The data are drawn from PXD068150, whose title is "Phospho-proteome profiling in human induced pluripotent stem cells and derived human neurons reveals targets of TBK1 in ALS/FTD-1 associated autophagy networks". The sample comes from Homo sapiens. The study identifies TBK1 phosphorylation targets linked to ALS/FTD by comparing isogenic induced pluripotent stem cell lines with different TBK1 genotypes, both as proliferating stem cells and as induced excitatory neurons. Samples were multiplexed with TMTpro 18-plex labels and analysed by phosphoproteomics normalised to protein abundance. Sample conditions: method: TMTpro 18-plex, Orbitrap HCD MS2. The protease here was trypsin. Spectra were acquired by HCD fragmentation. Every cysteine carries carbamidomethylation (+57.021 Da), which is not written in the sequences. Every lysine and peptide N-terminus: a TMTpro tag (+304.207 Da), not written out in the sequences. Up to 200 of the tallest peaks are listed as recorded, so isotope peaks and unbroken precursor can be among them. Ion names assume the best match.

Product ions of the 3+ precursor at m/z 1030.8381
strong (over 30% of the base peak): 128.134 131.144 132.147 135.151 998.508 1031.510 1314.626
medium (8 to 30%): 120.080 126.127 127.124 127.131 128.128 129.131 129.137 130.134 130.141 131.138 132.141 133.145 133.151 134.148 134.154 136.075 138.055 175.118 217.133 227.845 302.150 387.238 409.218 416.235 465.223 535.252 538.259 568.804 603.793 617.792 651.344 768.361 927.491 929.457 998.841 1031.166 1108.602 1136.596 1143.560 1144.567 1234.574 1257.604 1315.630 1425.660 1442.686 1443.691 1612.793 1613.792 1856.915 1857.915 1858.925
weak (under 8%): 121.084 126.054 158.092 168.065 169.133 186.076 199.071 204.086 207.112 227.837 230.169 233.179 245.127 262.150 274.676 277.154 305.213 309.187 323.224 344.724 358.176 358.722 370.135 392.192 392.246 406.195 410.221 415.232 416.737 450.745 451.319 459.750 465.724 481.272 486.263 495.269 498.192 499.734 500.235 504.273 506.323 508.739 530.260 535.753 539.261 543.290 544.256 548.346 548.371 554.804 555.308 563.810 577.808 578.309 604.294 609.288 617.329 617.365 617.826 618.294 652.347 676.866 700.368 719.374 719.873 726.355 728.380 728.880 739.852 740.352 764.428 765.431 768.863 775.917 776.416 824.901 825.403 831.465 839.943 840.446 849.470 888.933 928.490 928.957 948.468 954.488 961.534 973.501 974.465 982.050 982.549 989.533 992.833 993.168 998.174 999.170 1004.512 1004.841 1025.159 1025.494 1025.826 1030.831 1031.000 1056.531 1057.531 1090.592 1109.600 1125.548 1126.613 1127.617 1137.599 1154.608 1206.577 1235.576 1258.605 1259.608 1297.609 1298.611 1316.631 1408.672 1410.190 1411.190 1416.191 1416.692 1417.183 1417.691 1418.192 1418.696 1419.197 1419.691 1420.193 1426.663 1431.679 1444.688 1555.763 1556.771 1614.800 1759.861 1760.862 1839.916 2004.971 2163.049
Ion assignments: 120.080 = immonium F; 121.084 = immonium F iso1; 126.127 = reporter; 127.124 = reporter; 127.131 = reporter; 128.128 = reporter; 128.134 = reporter; 129.131 = reporter; 129.137 = reporter; 130.134 = reporter; 130.141 = reporter; 131.138 = reporter; 131.144 = reporter; 132.141 = reporter; 132.147 = reporter; 133.145 = reporter; 133.151 = reporter; 134.148 = reporter; 134.154 = reporter; 135.151 = reporter; 136.075 = immonium Y; 158.092 = y1-NH3; 175.118 = y1; 217.133 = internal FP-CO; 245.127 = internal FP; 262.150 = y2; 274.676 = b2++; 277.154 = internal YL; 302.150 = internal PFG; 305.213 = tag ion; 309.187 = b3-H3PO4++; 358.176 = b3++; 358.722 = b4-H3PO4++; 392.192 = y3-NH3; 392.246 = b1; 406.195 = internal EYL; 409.218 = y3; 410.221 = y3 iso1; 415.232 = internal PFGL; 416.235 = b5-H3PO4++; 416.737 = b5-H3PO4++ iso1; 459.750 = b6-H3PO4++; 465.223 = b5++; 465.724 = b5++ iso1; 495.269 = b7-H3PO4++; 499.734 = b6-H2O++; 500.235 = b6-H2O++ iso1; 508.739 = b6++; 535.252 = b7-H2O++; 535.753 = b7-H2O++ iso1; 538.259 = y4; 539.261 = y4 iso1; 543.290 = internal PFGLQ; 544.256 = b7++; 548.346 = b2; 568.804 = b8-H3PO4++; 617.329 = b9-H3PO4++; 617.365 = b3-H3PO4; 617.792 = b8++; 617.826 = b9-H3PO4++ iso1; 618.294 = b8++ iso1; 651.344 = y5; 652.347 = y5 iso1; 719.374 = b11-H3PO4++; 719.873 = b11-H3PO4++ iso1; 739.852 = b10++; 740.352 = b10++ iso1; 764.428 = y6; 765.431 = y6 iso1; 768.361 = b11++; 768.863 = b11++ iso1; 775.917 = b12-H3PO4++; 776.416 = b12-H3PO4++ iso1; 824.901 = b12++; 825.403 = b12++ iso1; 831.465 = b5-H3PO4; 839.943 = b13-H3PO4++; 840.446 = b13-H3PO4++ iso1; 888.933 = b13++; 927.491 = y7; 928.490 = y7 iso1; 928.957 = y16++; 929.457 = y16++ iso1; 974.465 = b15++; 989.533 = b7-H3PO4; 998.174 = p-H3PO4+++; 1025.159 = p-NH3+++; 1025.494 = p-NH3+++ iso1; 1025.826 = p-NH3+++ iso2; 1030.831 = p+++; 1056.531 = y8; 1057.531 = y8 iso1; 1125.548 = y9-H2O; 1136.596 = b8-H3PO4; 1137.599 = b8-H3PO4 iso1; 1143.560 = y9; 1144.567 = y9 iso1; 1206.577 = a8; 1234.574 = b8; 1235.576 = b8 iso1; 1257.604 = y10; 1258.605 = y10 iso1; 1259.608 = y10 iso2; 1297.609 = y11-NH3; 1298.611 = y11-NH3 iso1; 1314.626 = y11; 1315.630 = y11 iso1; 1316.631 = y11 iso2; 1425.660 = y12-NH3; 1426.663 = y12-NH3 iso1; 1442.686 = y12; 1443.691 = y12 iso1; 1444.688 = y12 iso2; 1555.763 = y13; 1556.771 = y13 iso1; 1612.793 = y14; 1613.792 = y14 iso1; 1614.800 = y14 iso2; 1759.861 = y15; 1760.862 = y15 iso1; 1856.915 = y16; 1857.915 = y16 iso1; 1858.925 = y16 iso2
Putative peptide: SRS(ph)VDSAFPFGLQGNSEYLIEFSR
Reliability: 0.99
Other candidates: none in contention
PTMs: phosphorylation on S3
Error: +3.4 ppm
Intensity explained: 71%
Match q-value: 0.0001
Protein: Cingulin-like protein 1 (CGNL1, Q0VF96)
Location: 386-409
Precursor neutral mass: 3089.492 Da
Residues whose order the peaks leave open: V4-D5